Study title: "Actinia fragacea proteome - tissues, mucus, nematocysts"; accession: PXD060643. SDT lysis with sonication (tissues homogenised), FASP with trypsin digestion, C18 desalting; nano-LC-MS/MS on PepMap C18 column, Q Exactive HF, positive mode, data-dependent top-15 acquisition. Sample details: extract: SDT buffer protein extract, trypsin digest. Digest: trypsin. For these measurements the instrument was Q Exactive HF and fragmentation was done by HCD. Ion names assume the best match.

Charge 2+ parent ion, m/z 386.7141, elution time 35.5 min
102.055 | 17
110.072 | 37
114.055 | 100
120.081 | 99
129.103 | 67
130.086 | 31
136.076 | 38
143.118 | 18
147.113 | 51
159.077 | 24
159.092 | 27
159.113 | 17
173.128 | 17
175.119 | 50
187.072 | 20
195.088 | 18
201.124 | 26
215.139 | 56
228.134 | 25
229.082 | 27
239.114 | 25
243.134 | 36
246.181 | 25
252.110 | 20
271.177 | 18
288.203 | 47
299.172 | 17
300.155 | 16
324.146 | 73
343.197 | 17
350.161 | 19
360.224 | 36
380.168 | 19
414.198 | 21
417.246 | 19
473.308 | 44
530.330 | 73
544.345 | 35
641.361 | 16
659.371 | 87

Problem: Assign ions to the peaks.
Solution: 147.113 -> y1 | 246.181 -> y2 | 360.224 -> y3 | 473.308 -> y4 | 544.345 -> y5 | 659.371 -> y6 | 114.055 -> b1 | 229.082 -> b2 | 129.103 -> y1-H2O | 130.086 -> y1-NH3 | 343.197 -> y3-NH3 | 641.361 -> y6-H2O | 299.172 -> int ALN | 300.155 -> int DAL | 414.198 -> int DALN

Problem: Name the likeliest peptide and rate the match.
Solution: [+42.0106]-ADALNVK
Conf.: 0.99

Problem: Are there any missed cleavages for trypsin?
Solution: None present.

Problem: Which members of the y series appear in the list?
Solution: y1, y2, y3, y4, y5 and y6.

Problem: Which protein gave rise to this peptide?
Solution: SAP domain-containing ribonucleoprotein-like (LOC116306151, A0A6P8IY28, Actinia tenebrosa), residues 2 to 8.